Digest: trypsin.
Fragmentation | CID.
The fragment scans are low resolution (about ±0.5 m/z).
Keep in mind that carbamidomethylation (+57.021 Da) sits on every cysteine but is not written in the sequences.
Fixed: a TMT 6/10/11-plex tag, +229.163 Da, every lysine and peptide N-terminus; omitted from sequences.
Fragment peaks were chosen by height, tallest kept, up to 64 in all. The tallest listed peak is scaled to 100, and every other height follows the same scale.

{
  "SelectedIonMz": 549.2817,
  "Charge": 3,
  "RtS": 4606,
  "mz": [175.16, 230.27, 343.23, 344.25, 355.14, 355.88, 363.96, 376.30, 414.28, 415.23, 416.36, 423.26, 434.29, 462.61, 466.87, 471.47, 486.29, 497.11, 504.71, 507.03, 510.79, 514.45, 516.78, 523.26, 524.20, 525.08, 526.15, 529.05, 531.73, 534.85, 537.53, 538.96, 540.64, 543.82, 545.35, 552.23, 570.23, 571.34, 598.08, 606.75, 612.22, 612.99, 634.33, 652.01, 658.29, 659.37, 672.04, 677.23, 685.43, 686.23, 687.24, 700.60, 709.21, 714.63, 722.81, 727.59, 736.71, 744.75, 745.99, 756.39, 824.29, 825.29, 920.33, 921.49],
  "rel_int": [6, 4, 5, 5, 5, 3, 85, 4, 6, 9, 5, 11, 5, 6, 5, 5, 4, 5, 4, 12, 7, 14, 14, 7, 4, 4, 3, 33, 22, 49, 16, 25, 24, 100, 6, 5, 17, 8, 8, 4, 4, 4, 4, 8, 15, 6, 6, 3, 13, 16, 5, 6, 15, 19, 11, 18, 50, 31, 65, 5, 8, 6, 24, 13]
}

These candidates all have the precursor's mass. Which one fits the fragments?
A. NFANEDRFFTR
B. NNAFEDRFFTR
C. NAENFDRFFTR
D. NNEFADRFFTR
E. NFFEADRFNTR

Best fit: C

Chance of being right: 99%
Identified fragments: y_1 175.16; b_1 344.25; y_5++ 363.96; b_2 415.23; y_3 423.26; b_7++ 538.96; y_4 570.23; y_4 13C 571.34; b_8++ 612.22; b_4 658.29; b_4 13C 659.37; b_9++ 686.23; b_10++ 736.71; b_6 920.33; b_6 13C 921.49